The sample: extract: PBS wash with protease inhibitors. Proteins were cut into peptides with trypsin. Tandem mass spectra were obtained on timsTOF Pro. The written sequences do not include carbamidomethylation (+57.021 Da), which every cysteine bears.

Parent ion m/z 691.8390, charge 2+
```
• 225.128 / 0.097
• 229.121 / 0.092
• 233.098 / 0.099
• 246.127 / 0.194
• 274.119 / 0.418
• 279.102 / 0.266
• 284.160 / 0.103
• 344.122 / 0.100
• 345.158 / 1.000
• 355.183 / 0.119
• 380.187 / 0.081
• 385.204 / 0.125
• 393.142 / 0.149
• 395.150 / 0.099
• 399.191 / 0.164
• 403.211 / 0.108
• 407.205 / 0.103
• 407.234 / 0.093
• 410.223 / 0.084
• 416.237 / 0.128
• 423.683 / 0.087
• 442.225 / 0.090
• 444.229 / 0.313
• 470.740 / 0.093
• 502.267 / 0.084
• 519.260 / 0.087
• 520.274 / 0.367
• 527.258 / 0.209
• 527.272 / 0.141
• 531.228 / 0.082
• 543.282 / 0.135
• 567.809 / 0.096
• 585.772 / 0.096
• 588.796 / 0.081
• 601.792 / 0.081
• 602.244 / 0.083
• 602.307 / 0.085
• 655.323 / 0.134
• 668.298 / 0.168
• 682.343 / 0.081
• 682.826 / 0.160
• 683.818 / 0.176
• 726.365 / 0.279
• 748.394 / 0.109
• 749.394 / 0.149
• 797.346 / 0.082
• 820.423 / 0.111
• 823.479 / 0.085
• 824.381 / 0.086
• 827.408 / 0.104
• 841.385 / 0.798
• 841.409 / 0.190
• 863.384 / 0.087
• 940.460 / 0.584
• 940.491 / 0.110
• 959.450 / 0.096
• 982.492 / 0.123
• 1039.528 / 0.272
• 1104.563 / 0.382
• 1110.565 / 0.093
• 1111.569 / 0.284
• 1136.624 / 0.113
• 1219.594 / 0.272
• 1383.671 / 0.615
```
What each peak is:
520.274,y4
748.394,y6 +VE
1104.563,y9 +NNK
1219.594,y10 +D
279.102,b2 +YD
393.142,b3 +N
863.384,b7
502.267,y4-H2O
601.792,y10-NH3++
423.683,b7-NH3++
959.450,b8-NH3
682.826,precursor-H2O++
What it could be:
1. YDNNKVEIEMK - fairly confident
Modifications: none | Chemical formula: C59H95N15O21S | Monoisotopic mass: 1381.6548 Da | Precursor error: +6.3 ppm | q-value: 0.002 | Measured neutral mass: 1381.663 Da